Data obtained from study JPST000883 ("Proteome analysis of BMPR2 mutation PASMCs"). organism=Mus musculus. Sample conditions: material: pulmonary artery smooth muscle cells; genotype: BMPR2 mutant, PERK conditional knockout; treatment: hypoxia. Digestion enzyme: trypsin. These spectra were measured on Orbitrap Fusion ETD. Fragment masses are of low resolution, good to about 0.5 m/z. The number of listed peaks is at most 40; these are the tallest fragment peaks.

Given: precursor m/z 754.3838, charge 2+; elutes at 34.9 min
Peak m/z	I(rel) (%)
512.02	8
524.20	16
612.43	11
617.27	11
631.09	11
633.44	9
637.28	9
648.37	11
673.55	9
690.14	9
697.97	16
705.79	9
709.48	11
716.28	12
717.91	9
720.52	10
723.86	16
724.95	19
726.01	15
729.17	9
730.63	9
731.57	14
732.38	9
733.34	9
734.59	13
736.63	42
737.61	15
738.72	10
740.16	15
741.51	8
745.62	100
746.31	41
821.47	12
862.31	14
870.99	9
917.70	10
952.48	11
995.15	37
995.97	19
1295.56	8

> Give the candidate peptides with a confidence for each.
QIQDAMGFKVNEK (0.99)

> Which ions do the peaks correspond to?
617.27 y5, 745.62 precursor-H2O++, 746.31 precursor-NH3++, 821.47 y7, 952.48 y8